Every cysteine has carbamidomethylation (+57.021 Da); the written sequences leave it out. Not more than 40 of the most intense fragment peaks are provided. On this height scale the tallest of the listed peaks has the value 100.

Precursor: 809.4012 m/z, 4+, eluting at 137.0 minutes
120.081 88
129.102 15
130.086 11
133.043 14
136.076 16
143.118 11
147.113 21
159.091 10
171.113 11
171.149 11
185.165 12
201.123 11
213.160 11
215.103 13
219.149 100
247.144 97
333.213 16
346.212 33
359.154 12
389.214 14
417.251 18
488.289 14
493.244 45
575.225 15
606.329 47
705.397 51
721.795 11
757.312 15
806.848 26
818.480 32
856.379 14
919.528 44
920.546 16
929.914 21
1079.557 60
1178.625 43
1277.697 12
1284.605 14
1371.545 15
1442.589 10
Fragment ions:
147.11: y1 +K
333.21: y3 +SV
493.24: y4 +C
606.33: y5 +L
705.40: y6 +V
818.48: y7 +L
919.53: y8 +T
1079.56: y9 +C
1178.63: y10 +V
1277.70: y11 +V
247.14: b2 +FV
346.21: b3 +V
417.25: b4 +A
488.29: b5 +A
1284.61: b12
929.91: b18(2+)
129.10: y1-18
130.09: y1-17
219.15: a2
143.12: VA-28 internal
171.11: VA internal
185.17: LV-28 internal
201.12: VT internal
213.16: LV internal
215.10: VD internal
359.15: DGSV internal
120.08: imm F
133.04: imm C(cam)
Top hit: FVVAAGEDMHQVTDGSVDVVVCTLVLCSVK (0.99)
Modifications: only the fixed ones
Calculated monoisotopic mass: 3233.5771 Da
Error: -0.4 ppm
Matched intensity: 83%
Backbone bonds with an ion: 16 of 29
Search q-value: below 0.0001
Neutral mass: 3233.576 Da
Residues the ladder does not order: F1-V2, G6-V12, T13-D18, S28-V29

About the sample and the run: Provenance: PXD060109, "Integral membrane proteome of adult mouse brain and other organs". Origin (species): Mus musculus. Sample details: genotype: wild type; material: lung; extract: integral membrane fraction (carbonate-extracted); time: adult. Digest: trypsin.